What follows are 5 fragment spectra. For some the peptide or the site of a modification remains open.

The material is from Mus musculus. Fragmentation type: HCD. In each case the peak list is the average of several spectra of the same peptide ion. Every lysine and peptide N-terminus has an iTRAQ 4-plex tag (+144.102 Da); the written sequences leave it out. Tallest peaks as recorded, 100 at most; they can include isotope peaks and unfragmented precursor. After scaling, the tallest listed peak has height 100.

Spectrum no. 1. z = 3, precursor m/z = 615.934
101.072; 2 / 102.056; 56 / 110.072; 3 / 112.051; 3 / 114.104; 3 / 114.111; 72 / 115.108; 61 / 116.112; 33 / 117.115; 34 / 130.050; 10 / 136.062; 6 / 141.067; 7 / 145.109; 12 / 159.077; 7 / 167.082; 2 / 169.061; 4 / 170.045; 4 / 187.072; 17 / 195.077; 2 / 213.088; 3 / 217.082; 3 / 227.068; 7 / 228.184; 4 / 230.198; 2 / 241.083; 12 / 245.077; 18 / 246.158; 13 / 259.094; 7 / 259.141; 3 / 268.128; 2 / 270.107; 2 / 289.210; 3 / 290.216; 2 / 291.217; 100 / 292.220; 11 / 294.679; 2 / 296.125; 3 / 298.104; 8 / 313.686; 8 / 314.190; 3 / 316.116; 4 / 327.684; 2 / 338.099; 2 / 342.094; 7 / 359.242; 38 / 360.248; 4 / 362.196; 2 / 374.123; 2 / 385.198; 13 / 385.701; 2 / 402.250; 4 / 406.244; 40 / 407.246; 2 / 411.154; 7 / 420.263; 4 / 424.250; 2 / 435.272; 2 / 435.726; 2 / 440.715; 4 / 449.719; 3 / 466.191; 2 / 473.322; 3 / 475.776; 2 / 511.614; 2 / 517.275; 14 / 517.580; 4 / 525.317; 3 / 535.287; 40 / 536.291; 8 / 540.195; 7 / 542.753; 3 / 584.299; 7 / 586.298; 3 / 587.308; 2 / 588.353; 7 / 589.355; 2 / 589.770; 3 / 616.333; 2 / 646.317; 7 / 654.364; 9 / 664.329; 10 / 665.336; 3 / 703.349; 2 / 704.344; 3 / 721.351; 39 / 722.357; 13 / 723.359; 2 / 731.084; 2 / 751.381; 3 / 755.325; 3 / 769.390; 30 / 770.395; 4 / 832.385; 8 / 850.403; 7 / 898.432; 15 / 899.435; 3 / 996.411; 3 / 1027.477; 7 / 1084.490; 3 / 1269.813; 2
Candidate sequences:
  TLPS[Phospho]EDEEGEEDK - 0.99
PTMs: phosphorylation on S4; Matched intensity: 80%; Bonds covered: 8 of 12
Fragment ions:
ion	m/z
y1	291.217
y2	406.244
y3	535.287
y4	664.329
y5	721.351
b1	246.158
b2	359.242
b7	996.411
y3-H2O	517.275
y3-H2O²⁺	259.141
y4-H2O	646.317
y6-H2O	832.385
b4-H3PO4	525.317
b5-H3PO4	654.364
b6-H3PO4	769.390
b7-H3PO4	898.432
b8-H3PO4	1027.477
b9-H3PO4	1084.490
int EG-CO	159.077
int EG-H2O	169.061
int EG	187.072
int ED-CO	217.082
int ED-H2O	227.068
int EE-H2O	241.083
int ED	245.077
int EE	259.094
int EEG-H2O	298.104
int EEG	316.116
int EDE	374.123
immonium E	102.056
whole tag	145.109
reporter	114.104
reporter	114.111
reporter	115.108
reporter	116.112
reporter	117.115
y1 13C	292.220
b2 13C	360.248
y2 13C	407.246
y3 13C	536.291
y4 13C	665.336
y5 13C	722.357
y5 13C2	723.359
b6-H3PO4 13C	770.395
b7-H3PO4 13C	899.435

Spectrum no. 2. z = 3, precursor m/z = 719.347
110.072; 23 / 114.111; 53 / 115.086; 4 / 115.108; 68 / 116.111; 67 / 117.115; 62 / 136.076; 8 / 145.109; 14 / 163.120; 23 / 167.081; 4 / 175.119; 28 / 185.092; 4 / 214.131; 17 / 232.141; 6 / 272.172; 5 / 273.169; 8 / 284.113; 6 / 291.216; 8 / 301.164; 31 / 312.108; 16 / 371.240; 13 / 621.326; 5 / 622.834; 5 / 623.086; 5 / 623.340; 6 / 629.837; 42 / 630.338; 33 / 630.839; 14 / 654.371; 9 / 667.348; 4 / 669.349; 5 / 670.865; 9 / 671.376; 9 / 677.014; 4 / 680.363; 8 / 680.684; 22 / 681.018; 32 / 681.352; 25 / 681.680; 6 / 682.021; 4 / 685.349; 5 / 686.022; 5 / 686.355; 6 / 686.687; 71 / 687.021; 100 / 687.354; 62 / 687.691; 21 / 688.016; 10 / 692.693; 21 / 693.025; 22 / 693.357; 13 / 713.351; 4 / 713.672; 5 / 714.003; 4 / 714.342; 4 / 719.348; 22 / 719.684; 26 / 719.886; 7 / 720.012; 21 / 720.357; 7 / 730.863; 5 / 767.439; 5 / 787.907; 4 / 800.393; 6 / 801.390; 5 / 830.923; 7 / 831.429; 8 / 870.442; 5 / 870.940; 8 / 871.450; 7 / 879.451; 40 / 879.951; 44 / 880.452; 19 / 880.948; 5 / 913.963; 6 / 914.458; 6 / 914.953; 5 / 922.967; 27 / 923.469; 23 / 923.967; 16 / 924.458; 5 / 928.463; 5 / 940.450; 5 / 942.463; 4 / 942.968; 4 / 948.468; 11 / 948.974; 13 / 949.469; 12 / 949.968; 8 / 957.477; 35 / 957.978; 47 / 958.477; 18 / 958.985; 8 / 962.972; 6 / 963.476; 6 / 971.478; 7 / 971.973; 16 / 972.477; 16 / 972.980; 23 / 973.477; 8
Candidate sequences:
  SS[Phospho]PSLSDSYSHLSGRPVR - 0.85
  S[Phospho]SPSLSDSYSHLSGRPVR - 0.15
The doubt is over which residue is modified.
PTMs: phosphorylation on S2; Matched intensity: 61%; Bonds covered: 7 of 17
Fragment ions (first sequence):
ion	m/z
y1	175.119
y3	371.240
y11²⁺	629.837
y13²⁺	730.863
y15²⁺	830.923
y16²⁺	879.451
b1	232.141
y6-NH3	654.371
y11-NH3²⁺	621.326
y16-H2O²⁺	870.442
y16-NH3²⁺	870.940
y17-H3PO4²⁺	913.963
b2-H3PO4	301.164
b7-H3PO4	800.393
b17-H3PO4²⁺	942.463
precursor-H3PO4³⁺	686.687
precursor-H2O³⁺	713.351
precursor-NH3³⁺	713.672
precursor³⁺	719.348
immonium H	110.072
immonium Y	136.076
whole tag	145.109
reporter	114.111
reporter	115.108
reporter	116.111
reporter	117.115
y11²⁺ 13C	630.338
y11²⁺ 13C2	630.839
precursor-H3PO4³⁺ 13C	687.021
precursor-H3PO4³⁺ 13C2	687.354
precursor-H3PO4³⁺ 13C3	687.691
precursor-NH3³⁺ 13C	714.003
precursor-NH3³⁺ 13C2	714.342
precursor³⁺ 13C	719.684
precursor³⁺ 13C2	720.012
precursor³⁺ 13C3	720.357
b7-H3PO4 13C	801.390
y15²⁺ 13C	831.429
y16-NH3²⁺ 13C	871.450
y16²⁺ 13C	879.951
y16²⁺ 13C2	880.452
y16²⁺ 13C3	880.948
y17-H3PO4²⁺ 13C	914.458
y17-H3PO4²⁺ 13C2	914.953
b17-H3PO4²⁺ 13C	942.968

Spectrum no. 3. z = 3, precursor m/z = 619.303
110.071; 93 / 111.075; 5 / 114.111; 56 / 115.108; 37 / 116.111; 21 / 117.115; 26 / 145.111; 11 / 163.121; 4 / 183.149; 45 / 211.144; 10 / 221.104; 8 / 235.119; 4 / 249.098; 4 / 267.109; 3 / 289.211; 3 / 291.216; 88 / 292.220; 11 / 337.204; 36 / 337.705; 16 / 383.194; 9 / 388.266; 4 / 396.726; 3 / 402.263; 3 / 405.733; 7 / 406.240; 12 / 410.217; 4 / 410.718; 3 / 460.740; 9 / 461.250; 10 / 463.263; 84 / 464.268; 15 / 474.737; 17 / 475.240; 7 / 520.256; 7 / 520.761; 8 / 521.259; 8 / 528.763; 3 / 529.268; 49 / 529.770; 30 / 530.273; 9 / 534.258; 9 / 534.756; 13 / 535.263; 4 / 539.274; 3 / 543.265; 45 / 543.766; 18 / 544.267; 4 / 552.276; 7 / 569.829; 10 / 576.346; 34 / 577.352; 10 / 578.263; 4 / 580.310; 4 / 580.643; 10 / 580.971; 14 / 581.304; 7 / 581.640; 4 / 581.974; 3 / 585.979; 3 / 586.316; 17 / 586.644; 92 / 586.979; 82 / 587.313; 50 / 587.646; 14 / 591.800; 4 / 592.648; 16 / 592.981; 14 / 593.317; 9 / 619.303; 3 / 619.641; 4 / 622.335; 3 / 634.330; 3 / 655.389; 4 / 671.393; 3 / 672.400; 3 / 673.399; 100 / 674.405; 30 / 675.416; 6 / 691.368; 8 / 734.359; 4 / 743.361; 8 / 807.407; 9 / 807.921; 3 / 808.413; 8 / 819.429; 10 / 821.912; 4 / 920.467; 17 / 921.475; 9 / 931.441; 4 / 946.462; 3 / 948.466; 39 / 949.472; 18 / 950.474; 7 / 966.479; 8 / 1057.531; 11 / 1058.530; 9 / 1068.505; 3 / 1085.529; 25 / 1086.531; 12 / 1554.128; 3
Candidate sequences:
  TRYGS[Phospho]QEHPIGDK - 0.99
PTMs: phosphorylation on S5; Matched intensity: 76%; Bonds covered: 8 of 12
Fragment ions:
ion	m/z
y1	291.216
y2	406.240
y3	463.263
y4	576.346
y5	673.399
y5²⁺	337.204
y6²⁺	405.733
b2	402.263
b4	622.335
y5-H2O	655.389
y6-H2O²⁺	396.726
y7-H2O²⁺	461.250
b5-H3PO4	691.368
b6-H3PO4	819.429
b6-H3PO4²⁺	410.217
b7-H3PO4	948.466
b7-H3PO4²⁺	474.737
b8-H3PO4	1085.529
b8-H3PO4²⁺	543.265
b9-H3PO4²⁺	591.800
b12-H3PO4²⁺	734.359
precursor-H3PO4³⁺	586.644
precursor³⁺	619.303
int PI-CO	183.149
int PI	211.144
int HP	235.119
int EH-H2O	249.098
int EH	267.109
int PIGD	383.194
immonium H	110.071
whole tag	145.111
reporter	114.111
reporter	115.108
reporter	116.111
reporter	117.115
immonium H 13C	111.075
y1 13C	292.220
y5²⁺ 13C	337.705
b6-H3PO4²⁺ 13C	410.718
y3 13C	464.268
b7-H3PO4²⁺ 13C	475.240
b8-H3PO4²⁺ 13C	543.766
b8-H3PO4²⁺ 13C2	544.267
y4 13C	577.352
precursor-H3PO4³⁺ 13C	586.979
precursor-H3PO4³⁺ 13C2	587.313
precursor-H3PO4³⁺ 13C3	587.646
precursor³⁺ 13C	619.641
y5 13C	674.405
y5 13C2	675.416
b7-H3PO4 13C	949.472
b7-H3PO4 13C2	950.474
b8-H3PO4 13C	1086.531

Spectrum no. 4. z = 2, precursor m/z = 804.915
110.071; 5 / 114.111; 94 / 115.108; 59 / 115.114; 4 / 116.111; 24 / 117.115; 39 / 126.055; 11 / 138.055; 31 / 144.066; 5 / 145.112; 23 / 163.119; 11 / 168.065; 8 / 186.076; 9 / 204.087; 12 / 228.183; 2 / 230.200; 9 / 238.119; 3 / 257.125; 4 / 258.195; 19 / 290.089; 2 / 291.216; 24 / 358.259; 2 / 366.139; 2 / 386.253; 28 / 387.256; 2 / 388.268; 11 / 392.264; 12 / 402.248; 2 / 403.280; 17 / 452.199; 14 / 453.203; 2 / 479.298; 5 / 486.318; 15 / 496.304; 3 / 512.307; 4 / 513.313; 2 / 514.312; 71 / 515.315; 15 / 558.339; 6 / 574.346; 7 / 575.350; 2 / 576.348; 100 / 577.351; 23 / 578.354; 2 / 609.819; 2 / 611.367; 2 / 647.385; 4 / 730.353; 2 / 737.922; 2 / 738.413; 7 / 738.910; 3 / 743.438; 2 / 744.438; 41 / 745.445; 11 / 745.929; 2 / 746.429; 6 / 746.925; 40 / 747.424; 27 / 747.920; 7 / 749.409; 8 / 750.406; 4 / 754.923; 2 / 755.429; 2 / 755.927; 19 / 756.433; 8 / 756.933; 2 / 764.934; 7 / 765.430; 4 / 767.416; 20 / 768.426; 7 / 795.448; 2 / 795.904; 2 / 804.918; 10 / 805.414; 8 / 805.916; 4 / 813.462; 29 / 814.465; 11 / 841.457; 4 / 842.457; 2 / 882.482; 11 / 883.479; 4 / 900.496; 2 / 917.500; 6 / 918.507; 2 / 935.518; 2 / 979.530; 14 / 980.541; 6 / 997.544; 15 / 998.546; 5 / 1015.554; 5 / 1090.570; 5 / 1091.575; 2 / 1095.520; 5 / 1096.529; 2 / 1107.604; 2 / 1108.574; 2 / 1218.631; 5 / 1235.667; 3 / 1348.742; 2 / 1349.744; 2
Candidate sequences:
  IQQPSS[Phospho]PAPSTK - 0.80
  IQQPS[Phospho]SPAPSTK - 0.15
The doubt is over which residue is modified.
Fragment ions (first sequence):
ion	m/z
y1	291.216
y2	392.264
y3	479.298
y4	576.348
y5	647.385
y6	744.438
y9	1095.520
b1	258.195
b2	386.253
b3	514.312
b4	611.367
y4-H2O	558.339
y7-H3PO4	813.462
y8-H3PO4	900.496
y9-H3PO4	997.544
b3-H2O	496.304
b6-H3PO4	767.416
b8-H3PO4	935.518
a1	230.200
a2	358.259
a3	486.318
precursor-H3PO4²⁺	755.927
precursor-H2O²⁺	795.904
precursor²⁺	804.918
int QQ	257.125
whole tag	145.112
reporter	114.111
reporter	115.108
reporter	115.114
reporter	116.111
reporter	117.115
b2 13C	387.256
b3 13C	515.315
y4 13C	577.351
y4 13C2	578.354
y6 13C	745.445
precursor-H3PO4²⁺ 13C	756.433
precursor-H3PO4²⁺ 13C2	756.933
b6-H3PO4 13C	768.426
precursor²⁺ 13C	805.414
precursor²⁺ 13C2	805.916
y7-H3PO4 13C	814.465
y9-H3PO4 13C	998.546
y9 13C	1096.529

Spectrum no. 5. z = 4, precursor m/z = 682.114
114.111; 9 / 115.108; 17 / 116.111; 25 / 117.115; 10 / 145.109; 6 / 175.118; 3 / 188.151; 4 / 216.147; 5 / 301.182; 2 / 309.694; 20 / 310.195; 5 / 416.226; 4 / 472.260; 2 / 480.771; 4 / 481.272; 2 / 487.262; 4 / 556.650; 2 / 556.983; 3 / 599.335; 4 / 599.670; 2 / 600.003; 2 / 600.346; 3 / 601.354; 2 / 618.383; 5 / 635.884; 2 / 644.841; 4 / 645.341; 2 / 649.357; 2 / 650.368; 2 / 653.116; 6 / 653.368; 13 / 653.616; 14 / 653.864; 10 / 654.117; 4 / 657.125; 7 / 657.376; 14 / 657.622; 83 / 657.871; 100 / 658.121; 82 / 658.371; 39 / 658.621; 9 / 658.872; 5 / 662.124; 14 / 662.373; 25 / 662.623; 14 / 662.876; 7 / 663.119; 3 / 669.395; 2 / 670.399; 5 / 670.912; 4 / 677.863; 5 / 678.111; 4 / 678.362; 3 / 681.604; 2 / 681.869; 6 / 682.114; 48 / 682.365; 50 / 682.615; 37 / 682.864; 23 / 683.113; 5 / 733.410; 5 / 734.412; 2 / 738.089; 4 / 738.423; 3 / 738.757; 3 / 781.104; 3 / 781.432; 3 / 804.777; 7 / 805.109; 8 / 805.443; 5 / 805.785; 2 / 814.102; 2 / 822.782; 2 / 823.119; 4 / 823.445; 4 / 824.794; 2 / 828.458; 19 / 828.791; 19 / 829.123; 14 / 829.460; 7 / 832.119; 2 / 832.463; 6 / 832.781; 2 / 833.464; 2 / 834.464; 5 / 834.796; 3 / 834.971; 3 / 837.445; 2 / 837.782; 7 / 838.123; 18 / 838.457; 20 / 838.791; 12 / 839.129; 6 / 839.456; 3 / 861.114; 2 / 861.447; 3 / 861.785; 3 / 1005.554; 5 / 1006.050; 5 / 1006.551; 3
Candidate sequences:
  AAEAILKRES[Phospho]GAAEQVDNKGR - 0.99
PTMs: phosphorylation on S10; Matched intensity: 64%; Bonds covered: 11 of 20
Fragment ions:
ion	m/z
y1	175.118
y4	618.383
y4²⁺	309.694
y5	733.410
y6	832.463
y7²⁺	480.771
y11²⁺	644.841
y20³⁺	837.445
b1	216.147
b3	416.226
b4	487.262
b5	600.346
b9²⁺	635.884
y4-NH3²⁺	301.182
y7-NH3²⁺	472.260
b10-H3PO4²⁺	670.399
b14-H3PO4²⁺	834.464
b17-H3PO4²⁺	1005.554
a1	188.151
precursor-H3PO4⁴⁺	657.622
precursor-NH3⁴⁺	677.863
precursor⁴⁺	682.114
whole tag	145.109
reporter	114.111
reporter	115.108
reporter	116.111
reporter	117.115
y4²⁺ 13C	310.195
y7²⁺ 13C	481.272
b5 13C	601.354
y11²⁺ 13C	645.341
precursor-H3PO4⁴⁺ 13C	657.871
precursor-H3PO4⁴⁺ 13C2	658.121
precursor-H3PO4⁴⁺ 13C3	658.371
b10-H3PO4²⁺ 13C	670.912
precursor-NH3⁴⁺ 13C	678.111
precursor-NH3⁴⁺ 13C2	678.362
precursor⁴⁺ 13C	682.365
precursor⁴⁺ 13C2	682.615
precursor⁴⁺ 13C3	682.864
y5 13C	734.412
y6 13C	833.464
b14-H3PO4²⁺ 13C	834.971
b17-H3PO4²⁺ 13C	1006.050
b17-H3PO4²⁺ 13C2	1006.551